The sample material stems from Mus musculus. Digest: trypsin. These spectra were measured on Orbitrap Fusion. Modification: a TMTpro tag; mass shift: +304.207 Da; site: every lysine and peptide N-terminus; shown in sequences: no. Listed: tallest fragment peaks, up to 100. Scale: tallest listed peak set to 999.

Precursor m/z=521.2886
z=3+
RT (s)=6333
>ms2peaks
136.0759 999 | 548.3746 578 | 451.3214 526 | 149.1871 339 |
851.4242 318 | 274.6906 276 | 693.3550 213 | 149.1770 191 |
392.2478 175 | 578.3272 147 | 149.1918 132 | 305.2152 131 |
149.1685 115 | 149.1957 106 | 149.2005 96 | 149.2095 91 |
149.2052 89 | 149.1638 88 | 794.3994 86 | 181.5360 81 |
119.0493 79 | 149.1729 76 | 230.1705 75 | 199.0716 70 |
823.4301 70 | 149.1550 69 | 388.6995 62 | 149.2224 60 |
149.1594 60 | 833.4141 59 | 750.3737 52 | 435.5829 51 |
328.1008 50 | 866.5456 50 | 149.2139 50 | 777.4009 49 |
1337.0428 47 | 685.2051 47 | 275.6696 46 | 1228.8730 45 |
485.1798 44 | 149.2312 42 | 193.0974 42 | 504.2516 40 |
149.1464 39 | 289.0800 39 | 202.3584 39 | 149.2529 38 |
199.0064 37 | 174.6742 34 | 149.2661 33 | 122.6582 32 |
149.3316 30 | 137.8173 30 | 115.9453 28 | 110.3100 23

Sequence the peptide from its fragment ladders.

The precursor ion at m/z 521.2886 carries charge 3+, so its neutral mass is 1560.844 Da.

In the b series, reading runs from the N-terminus and begins at a proton (1.007):
b1 392.2478: +391.2405 = S with the terminal +304.21
b2 578.3272: +186.0794 = W
b3 693.3550: +115.0278 = D
b4 794.3994: +101.0444 = T
b5 851.4242: +57.0248 = G
Beyond the last b ion, up to the whole peptide (MH+, less water): 692.42 = a stretch of undetermined residues

These singly charged ions give only part of the sequence: SWDTG<692.42>.

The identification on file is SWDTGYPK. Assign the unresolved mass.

YPK(tmtpro) accounts for the 692.42 gap (calc. 692.418).
Whole peptide: calculated 1560.843 Da, measured 1560.844.

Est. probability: 0.99
Interpreted peaks: [(136.08, "imm Y"), (274.69, "y2++"), (305.22, "cleaved tag"), (392.25, "b1"), (451.32, "y1"), (548.37, "y2"), (578.33, "b2"), (693.36, "b3"), (794.40, "b4"), (823.43, "a5"), (833.41, "b5-H2O"), (851.42, "b5")]